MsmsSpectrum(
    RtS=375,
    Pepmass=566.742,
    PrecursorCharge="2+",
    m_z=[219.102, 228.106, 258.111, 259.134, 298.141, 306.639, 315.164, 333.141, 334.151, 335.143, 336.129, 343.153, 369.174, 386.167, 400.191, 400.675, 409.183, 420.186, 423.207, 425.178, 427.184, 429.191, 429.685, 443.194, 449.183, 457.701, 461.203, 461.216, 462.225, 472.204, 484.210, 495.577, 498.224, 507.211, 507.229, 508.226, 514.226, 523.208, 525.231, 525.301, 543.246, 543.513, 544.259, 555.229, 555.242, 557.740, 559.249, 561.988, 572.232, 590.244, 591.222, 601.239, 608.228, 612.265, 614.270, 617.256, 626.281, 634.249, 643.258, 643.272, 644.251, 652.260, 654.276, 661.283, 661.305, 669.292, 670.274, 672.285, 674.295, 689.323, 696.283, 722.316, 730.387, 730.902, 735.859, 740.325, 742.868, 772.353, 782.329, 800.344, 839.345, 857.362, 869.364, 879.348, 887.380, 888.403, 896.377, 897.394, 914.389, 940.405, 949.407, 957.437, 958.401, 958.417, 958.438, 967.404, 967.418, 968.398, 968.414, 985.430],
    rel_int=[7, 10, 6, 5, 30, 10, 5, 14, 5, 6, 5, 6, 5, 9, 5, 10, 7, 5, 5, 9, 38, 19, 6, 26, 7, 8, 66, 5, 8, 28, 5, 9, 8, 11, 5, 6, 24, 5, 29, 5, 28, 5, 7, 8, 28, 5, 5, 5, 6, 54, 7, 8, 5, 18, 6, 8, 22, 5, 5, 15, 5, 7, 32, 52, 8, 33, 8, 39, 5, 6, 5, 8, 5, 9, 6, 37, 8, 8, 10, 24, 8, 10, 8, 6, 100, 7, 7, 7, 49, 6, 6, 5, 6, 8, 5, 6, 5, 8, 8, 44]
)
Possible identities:
1. SSAPEAEQGGAE, 0.99
Calculated monoisotopic mass: 1131.4680 Da
Explained intensity: 62%
Bonds covered: 9 of 11
Protein match: Y-box-binding protein 1 (Ybx1, P62960)
Position in protein: 311-322
Observed mass: 1131.469 Da
Residues whose order the peaks leave open: P4-E5
Annotation: 219.10 [y2], 258.11 [y3-18], 298.14 [int APE], 333.14 [y4], 386.17 [int AEQG], 427.18 [int PEAE], 443.19 [y5-18], 461.20 [y5], 472.20 [b5], 525.23 [b6-18], 543.25 [b6], 555.24 [int PEAEQ], 557.74 [precursor-18^2], 572.23 [y6-18], 590.24 [y6], 612.27 [int PEAEQG], 643.27 [y7-18], 644.25 [y7-17], 654.28 [b7-18], 661.28 [y7], 672.29 [b7], 772.35 [a8], 782.33 [b8-18], 800.34 [b8], 839.35 [b9-18], 857.36 [b9], 869.36 [y9-18], 887.38 [y9], 896.38 [b10-18], 914.39 [b10], 940.41 [y10-18], 957.44 [a11], 958.42 [y10], 958.44 [a11 iso1], 967.42 [b11-18], 968.40 [b11-17], 985.43 [b11]

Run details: Taxon: Mus musculus. Experimental condition: material: liver; extract: endogenous peptide extract. The workflow contained no protease digestion step. Instrument: timsTOF HT.